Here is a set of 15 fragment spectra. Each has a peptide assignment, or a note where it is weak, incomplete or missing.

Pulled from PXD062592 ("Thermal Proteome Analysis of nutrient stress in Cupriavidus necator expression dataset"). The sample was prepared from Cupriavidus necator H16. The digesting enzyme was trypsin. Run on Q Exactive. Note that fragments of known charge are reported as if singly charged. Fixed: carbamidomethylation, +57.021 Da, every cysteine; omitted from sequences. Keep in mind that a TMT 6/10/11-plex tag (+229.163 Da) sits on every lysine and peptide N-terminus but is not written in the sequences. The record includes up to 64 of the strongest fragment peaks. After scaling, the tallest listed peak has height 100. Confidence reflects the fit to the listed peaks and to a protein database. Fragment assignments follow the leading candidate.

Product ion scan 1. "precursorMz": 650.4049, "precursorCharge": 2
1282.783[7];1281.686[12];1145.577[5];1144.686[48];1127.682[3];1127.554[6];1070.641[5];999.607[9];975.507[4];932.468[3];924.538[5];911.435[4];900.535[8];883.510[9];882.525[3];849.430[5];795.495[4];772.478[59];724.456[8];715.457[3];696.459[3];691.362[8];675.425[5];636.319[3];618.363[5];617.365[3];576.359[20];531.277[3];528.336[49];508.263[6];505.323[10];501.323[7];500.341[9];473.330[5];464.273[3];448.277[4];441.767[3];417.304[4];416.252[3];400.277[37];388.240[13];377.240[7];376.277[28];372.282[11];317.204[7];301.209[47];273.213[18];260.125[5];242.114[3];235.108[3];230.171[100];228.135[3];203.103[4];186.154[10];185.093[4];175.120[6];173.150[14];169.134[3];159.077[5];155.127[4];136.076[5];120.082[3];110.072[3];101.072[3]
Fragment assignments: int VGA 228.135, cleaved tag 230.171, a1 273.213, b1 301.209, a2 372.282, y1 376.277, b2 400.277, y7-H2O++ 441.767, a4 500.341, b4 528.336, y4 675.425, y5 772.478, y7-H2O 882.525, y7-NH3 883.510, y7 900.535, b8 924.538, y8 999.607
Proposed sequence: AVGAPEGIK
Chance of being right: 0.60
Lower-ranked matches: VAGAPEGIK (0.15); anything else (0.25)

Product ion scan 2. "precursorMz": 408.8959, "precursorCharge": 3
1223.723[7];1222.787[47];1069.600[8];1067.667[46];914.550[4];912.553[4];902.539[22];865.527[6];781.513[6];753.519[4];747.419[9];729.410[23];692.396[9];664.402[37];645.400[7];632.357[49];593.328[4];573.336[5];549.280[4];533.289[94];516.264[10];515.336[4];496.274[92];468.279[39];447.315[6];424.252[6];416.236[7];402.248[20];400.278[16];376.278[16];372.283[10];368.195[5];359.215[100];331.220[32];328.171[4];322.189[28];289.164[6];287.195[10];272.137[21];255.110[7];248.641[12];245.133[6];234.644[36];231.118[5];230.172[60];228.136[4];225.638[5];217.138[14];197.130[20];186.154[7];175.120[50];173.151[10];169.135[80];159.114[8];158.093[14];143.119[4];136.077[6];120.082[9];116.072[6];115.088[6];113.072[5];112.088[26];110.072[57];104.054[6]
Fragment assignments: imm M 104.054, imm H 110.072, imm R-NH3 112.088, y1-NH3 158.093, int PV-CO 169.135, y1 175.120, int PV 197.130, int ML-CO 217.138, int LN 228.136, cleaved tag 230.172, int VM 231.118, int ML 245.133, b2++ 248.641, y2-NH3 272.137, y2 289.164, int PVM 328.171, a1 331.220, b1 359.215, y3 402.248, a2 468.279, b2 496.274, y4-NH3 516.264, y4 533.289, b3 593.328, y5 632.357, a4 664.402, b4 692.396, y6 729.410
Proposed sequence: EHPVMLNR
Chance of being right: 0.99
Lower-ranked matches: none close
Order not fixed by the main ion series: none

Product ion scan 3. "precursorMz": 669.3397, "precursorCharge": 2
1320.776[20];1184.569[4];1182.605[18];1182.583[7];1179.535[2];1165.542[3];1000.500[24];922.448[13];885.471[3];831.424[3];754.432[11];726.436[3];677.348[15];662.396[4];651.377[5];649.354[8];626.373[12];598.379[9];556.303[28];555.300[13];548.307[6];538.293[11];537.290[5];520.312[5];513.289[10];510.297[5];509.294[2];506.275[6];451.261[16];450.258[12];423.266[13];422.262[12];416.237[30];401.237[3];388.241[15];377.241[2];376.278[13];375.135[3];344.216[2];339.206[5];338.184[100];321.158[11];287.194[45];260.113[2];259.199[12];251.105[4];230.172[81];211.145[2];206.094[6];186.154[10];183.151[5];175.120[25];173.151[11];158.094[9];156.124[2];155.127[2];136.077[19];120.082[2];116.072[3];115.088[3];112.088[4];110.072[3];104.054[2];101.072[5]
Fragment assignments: imm Q 101.072, imm M 104.054, imm R-NH3 112.088, imm Y 136.077, y1-NH3 158.094, y1 175.120, int PI-CO 183.151, int PI 211.145, cleaved tag 230.172, a1 259.199, b1 287.194, y2-NH3 321.158, y2 338.184, int PIQ 339.206, int QMD 375.135, a2 388.241, b2 416.237, b3 513.289, a4 598.379, b4 626.373, a5 726.436, b5 754.432, b6 885.471, y7 922.448, b7 1000.500
Proposed sequence: GEPIQMDYR
Chance of being right: 0.99
Lower-ranked matches: none close
Order not fixed by the main ion series: none

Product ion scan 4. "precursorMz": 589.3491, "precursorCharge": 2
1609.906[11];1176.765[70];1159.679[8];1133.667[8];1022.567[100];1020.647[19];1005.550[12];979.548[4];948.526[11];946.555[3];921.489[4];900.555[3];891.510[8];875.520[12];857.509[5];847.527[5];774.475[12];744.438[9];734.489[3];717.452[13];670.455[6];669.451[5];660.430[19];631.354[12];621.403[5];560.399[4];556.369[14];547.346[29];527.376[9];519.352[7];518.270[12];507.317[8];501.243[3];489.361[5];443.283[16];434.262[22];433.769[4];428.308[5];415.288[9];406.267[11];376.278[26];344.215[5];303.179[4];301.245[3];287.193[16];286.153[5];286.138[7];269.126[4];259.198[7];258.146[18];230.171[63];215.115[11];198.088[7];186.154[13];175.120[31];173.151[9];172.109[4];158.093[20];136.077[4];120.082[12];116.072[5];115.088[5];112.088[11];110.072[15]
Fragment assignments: imm R-NH3 112.088, imm F 120.082, y1-NH3 158.093, y1 175.120, y2-NH3 215.115, cleaved tag 230.171, a1 259.198, y3-NH3 286.153, b1 287.193, y3 303.179, a2 406.267, b2 434.262, y6-NH3 501.243, y6 518.270, a3 519.352, b3 547.346, y7 631.354, b4 660.430, b5 717.452, y8 744.438, b6 774.475, a7 847.527, b7-H2O 857.509, b7 875.520, y9 891.510, b8 946.555
Proposed sequence: GFLLGGTAGR
Chance of being right: 0.99
Lower-ranked matches: none close
Order not fixed by the main ion series: none

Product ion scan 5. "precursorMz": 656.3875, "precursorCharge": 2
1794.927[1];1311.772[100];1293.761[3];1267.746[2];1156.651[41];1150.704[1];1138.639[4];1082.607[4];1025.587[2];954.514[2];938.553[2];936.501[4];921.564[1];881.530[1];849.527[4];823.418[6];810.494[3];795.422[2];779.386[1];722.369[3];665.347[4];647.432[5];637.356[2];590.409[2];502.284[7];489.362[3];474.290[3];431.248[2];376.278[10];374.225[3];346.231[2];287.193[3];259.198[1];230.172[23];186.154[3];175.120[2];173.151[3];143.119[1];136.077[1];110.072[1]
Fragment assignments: imm Y 136.077, cleaved tag 230.172, a1 259.198, b1 287.193, a2 346.231, b2 374.225, y1 376.278, b3 431.248, a4 474.290, y2 489.362, b4 502.284, y3 590.409, a5 637.356, y4 647.432, b5 665.347, b6 722.369, a7 795.422, y5 810.494, b7 823.418, y6 881.530, b8 936.501, y7 938.553, y8 1025.587, precursor 1311.772
Proposed sequence: GSGAYGTLK
Chance of being right: 0.99
Lower-ranked matches: none close
Order not fixed by the main ion series: none

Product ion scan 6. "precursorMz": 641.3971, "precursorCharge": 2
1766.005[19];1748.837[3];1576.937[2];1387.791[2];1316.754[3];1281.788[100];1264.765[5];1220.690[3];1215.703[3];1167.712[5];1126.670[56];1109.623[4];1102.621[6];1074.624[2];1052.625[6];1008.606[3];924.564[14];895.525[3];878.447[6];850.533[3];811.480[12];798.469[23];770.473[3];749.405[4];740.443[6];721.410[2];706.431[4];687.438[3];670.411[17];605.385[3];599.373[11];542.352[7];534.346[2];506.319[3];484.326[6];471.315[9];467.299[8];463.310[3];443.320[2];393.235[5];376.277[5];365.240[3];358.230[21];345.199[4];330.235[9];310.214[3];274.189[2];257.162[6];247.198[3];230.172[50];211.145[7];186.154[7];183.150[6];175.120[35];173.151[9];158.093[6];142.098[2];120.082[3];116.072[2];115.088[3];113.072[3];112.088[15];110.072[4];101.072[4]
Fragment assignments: imm Q 101.072, imm R-NH3 112.088, y1-NH3 158.093, y1 175.120, cleaved tag 230.172, y2-NH3 257.162, y2 274.189, int PLV 310.214, a1 330.235, b1 358.230, a2 443.320, y4-NH3 467.299, b2 471.315, y4 484.326, b3 542.352, b4 599.373, b5 670.411, y7 740.443, a6 770.473, b6 798.469, y8 811.480, b7 895.525, y9 924.564, b8 1008.606, precursor 1281.788
Proposed sequence: QLAGAQPLVR
Chance of being right: 0.99
Lower-ranked matches: none close
Order not fixed by the main ion series: none

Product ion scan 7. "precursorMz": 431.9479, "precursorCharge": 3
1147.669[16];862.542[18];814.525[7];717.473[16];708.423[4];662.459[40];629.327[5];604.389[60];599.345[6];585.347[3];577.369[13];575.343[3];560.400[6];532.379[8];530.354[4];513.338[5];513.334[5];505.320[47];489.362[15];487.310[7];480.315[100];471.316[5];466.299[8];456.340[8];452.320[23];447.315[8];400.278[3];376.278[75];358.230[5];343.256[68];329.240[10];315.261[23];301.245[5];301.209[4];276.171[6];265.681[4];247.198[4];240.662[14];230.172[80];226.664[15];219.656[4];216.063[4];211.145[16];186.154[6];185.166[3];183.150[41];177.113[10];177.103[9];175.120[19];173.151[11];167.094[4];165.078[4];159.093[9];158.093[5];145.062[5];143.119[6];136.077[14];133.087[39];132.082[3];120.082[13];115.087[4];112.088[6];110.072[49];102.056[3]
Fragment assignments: imm E 102.056, imm H 110.072, int PL-CO 183.150, int PL 211.145, cleaved tag 230.172, b2++ 240.662, a1 315.261, b1 343.256, y1 376.278, a2 452.320, b2 480.315, y2-H2O 487.310, y2 505.320, b3 577.369, y3 604.389, y4 717.473, y5 814.525
Proposed sequence: LHPLVEK
Chance of being right: 0.99
Lower-ranked matches: none close
Order not fixed by the main ion series: none

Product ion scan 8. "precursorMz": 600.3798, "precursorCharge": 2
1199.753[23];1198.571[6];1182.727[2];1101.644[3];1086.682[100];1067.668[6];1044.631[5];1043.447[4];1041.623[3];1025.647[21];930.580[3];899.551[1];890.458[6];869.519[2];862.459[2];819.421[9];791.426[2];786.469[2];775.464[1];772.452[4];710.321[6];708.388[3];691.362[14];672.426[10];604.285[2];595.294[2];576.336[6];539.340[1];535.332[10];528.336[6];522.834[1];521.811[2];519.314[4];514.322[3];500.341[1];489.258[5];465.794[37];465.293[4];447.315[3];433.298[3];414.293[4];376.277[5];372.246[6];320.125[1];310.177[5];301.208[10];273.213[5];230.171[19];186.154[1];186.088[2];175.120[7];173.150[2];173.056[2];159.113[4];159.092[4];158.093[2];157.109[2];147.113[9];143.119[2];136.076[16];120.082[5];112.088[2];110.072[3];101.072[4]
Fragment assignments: imm Q 101.072, cleaved tag 230.171, a1 273.213, b1 301.208, y1 376.277, b2 414.293, y2 447.315, a3 500.341, b3 528.336, y4 672.426, y5 786.469, y6 899.551, precursor 1199.753
Proposed sequence: ALNPQAK
Chance of being right: 0.90
Lower-ranked matches: none close
Order not fixed by the main ion series: P4-Q5

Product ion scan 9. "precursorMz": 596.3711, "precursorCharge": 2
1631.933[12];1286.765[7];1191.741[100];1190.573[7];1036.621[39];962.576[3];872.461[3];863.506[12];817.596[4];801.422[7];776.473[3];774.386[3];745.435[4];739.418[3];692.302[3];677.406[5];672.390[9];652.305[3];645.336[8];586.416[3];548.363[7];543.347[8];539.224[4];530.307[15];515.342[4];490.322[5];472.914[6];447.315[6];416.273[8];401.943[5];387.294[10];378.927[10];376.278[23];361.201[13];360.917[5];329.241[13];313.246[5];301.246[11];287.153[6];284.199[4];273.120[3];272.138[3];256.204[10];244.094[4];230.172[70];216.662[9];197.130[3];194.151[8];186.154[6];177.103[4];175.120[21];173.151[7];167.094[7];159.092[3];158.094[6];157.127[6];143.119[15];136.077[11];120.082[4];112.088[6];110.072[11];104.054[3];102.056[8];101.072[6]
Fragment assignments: imm E 102.056, cleaved tag 230.172, a1 301.246, b1 329.241, y1 376.278, b2 416.273, y2 447.315, b3 515.342, y3 548.363, y4 677.406, b5 745.435, y5 776.473, y6 863.506, precursor 1191.741
Proposed sequence: VSVETAK
Chance of being right: 0.90
Lower-ranked matches: none close
Order not fixed by the main ion series: none

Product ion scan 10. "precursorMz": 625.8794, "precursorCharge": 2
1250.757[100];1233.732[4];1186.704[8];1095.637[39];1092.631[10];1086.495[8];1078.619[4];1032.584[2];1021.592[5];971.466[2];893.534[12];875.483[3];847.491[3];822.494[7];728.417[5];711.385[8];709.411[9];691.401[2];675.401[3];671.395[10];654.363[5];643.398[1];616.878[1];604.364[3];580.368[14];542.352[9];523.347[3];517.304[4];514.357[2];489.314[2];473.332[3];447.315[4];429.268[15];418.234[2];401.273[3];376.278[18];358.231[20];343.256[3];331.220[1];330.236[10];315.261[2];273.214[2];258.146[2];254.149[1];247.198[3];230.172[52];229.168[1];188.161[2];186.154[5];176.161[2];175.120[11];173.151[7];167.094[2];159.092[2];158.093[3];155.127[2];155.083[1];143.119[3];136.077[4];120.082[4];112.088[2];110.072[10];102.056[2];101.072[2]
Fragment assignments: imm Q 101.072, imm E 102.056, imm F 120.082, cleaved tag 230.172, a1 330.236, b1 358.231, y1 376.278, a2 401.273, b2 429.268, a3 514.357, y2 523.347, b3 542.352, y3 580.368, precursor-H2O++ 616.878, a4 643.398, b4-NH3 654.363, b4 671.395, y4-H2O 691.401, y4 709.411, b5-NH3 711.385, b5 728.417, y5 822.494, a6 847.491, b6 875.483, y6 893.534, precursor 1250.757
Proposed sequence: QALEGFK
Chance of being right: 0.99
Lower-ranked matches: none close
Order not fixed by the main ion series: none

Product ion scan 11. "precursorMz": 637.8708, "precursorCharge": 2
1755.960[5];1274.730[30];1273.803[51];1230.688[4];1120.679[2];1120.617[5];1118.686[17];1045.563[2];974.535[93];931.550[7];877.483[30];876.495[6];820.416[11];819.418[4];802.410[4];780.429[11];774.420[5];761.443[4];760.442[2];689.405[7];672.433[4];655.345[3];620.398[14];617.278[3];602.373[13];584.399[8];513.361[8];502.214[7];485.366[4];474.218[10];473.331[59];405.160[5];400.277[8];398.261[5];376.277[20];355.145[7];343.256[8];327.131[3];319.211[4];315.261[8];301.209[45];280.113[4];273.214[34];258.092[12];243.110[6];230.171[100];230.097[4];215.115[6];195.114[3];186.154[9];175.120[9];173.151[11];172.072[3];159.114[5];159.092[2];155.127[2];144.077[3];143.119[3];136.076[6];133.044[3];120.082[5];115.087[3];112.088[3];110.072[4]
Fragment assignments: imm F 120.082, imm C(cam) 133.044, int PP 195.114, int PC-CO 230.097, cleaved tag 230.171, int PC 258.092, a1 273.214, b1 301.209, int PPC 355.145, y1 376.277, b2 398.261, int PCF 405.160, y2 473.331, int PPCF 502.214, y3 620.398, b4 655.345, a5 774.420, y4 780.429, b5 802.410, y5 877.483, y6 974.535, precursor 1274.730
Proposed sequence: APPCFPK
Chance of being right: 0.99
Lower-ranked matches: none close
Order not fixed by the main ion series: none

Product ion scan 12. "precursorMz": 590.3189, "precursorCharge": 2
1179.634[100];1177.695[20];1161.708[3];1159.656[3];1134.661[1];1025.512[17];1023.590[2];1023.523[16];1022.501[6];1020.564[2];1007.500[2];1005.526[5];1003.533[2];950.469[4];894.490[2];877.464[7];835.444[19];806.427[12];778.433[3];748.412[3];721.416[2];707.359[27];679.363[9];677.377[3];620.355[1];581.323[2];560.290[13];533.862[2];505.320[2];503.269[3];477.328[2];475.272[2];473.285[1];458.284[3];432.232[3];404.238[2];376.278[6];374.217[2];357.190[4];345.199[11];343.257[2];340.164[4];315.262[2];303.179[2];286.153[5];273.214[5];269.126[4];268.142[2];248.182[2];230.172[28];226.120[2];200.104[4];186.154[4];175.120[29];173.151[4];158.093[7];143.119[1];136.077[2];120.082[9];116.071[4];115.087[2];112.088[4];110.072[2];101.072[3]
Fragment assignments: imm Q 101.072, imm R-NH3 112.088, imm F 120.082, y1-NH3 158.093, y1 175.120, cleaved tag 230.172, y2-NH3 286.153, y2 303.179, b1 345.199, y3-NH3 357.190, y3 374.217, a2 404.238, b2 432.232, y4 473.285, a3 475.272, b3 503.269, b4 560.290, precursor-H2O++ 581.323, y5 620.355, y6 677.377, a5 679.363, b5 707.359, y7 748.412, a6 778.433, b6 806.427, y8 835.444, b7 877.464, b8 1005.526, precursor 1179.634
Proposed sequence: DSAGFVAQR
Chance of being right: 0.99
Lower-ranked matches: none close
Order not fixed by the main ion series: none

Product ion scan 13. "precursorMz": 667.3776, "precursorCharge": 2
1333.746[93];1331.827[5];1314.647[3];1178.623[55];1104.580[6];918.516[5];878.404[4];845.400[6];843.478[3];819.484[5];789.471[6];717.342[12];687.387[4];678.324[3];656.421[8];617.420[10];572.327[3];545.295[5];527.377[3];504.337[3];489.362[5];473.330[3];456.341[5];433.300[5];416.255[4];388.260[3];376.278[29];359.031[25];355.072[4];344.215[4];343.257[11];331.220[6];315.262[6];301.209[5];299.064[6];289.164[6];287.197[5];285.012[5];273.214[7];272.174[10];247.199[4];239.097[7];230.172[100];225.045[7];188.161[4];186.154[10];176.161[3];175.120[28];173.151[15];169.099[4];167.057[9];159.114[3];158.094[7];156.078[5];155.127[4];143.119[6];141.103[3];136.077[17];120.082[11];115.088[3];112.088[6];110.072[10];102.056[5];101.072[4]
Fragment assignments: imm Q 101.072, imm E 102.056, cleaved tag 230.172, y1 376.278, a1 388.260, b1 416.255, y2 489.362, b2 545.295, y3 617.420, b4 717.342, y5 789.471, b5 845.400, y6 918.516
Proposed sequence: WEGDQLK
Chance of being right: 0.90
Lower-ranked matches: none close
Order not fixed by the main ion series: G3-D4

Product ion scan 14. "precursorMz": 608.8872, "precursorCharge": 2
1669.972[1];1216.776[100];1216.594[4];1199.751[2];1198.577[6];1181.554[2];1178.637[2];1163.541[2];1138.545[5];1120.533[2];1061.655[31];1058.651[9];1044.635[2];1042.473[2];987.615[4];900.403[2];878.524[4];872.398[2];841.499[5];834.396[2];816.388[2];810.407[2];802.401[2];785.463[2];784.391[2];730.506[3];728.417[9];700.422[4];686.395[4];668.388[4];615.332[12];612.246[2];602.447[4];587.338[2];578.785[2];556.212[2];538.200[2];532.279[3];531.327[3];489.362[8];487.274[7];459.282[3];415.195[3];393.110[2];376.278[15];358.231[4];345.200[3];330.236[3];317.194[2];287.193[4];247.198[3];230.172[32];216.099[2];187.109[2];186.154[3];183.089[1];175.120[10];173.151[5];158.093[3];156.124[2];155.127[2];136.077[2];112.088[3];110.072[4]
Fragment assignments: cleaved tag 230.172, b1 287.193, a2 330.236, b2 358.231, y1 376.278, a3 459.282, b3 487.274, y2 489.362, a4 587.338, y3 602.447, b4 615.332, a5 700.422, b5 728.417, y4 730.506, b6 841.499, precursor 1216.776
Proposed sequence: GAEQILK
Chance of being right: 0.99
Lower-ranked matches: none close
Order not fixed by the main ion series: none

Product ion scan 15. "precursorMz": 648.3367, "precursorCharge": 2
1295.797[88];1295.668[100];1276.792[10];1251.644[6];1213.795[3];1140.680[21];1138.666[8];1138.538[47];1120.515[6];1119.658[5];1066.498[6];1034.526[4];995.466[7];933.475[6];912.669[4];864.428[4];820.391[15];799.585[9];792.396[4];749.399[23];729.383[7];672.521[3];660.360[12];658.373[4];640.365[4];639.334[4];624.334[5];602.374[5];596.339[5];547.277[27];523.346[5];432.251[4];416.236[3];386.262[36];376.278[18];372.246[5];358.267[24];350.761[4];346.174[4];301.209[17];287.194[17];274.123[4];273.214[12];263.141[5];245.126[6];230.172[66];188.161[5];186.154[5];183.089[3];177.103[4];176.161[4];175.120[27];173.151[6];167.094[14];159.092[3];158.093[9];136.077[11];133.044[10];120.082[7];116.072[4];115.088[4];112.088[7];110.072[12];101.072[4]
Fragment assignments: imm R-NH3 112.088, imm C(cam) 133.044, y1-NH3 158.093, y1 175.120, cleaved tag 230.172, y2-NH3 245.126, a1 273.214, b1 301.209, y3-NH3 346.174, b2 432.251, b3 547.277, precursor-H2O++ 639.334, b4 660.360, y6 749.399, a5 792.396, b5 820.391, y7 864.428, b6 933.475, y8 995.466, b7 1034.526, precursor 1295.668
Proposed sequence: AMDLCLTSR
Chance of being right: 0.99
Lower-ranked matches: none close
Order not fixed by the main ion series: none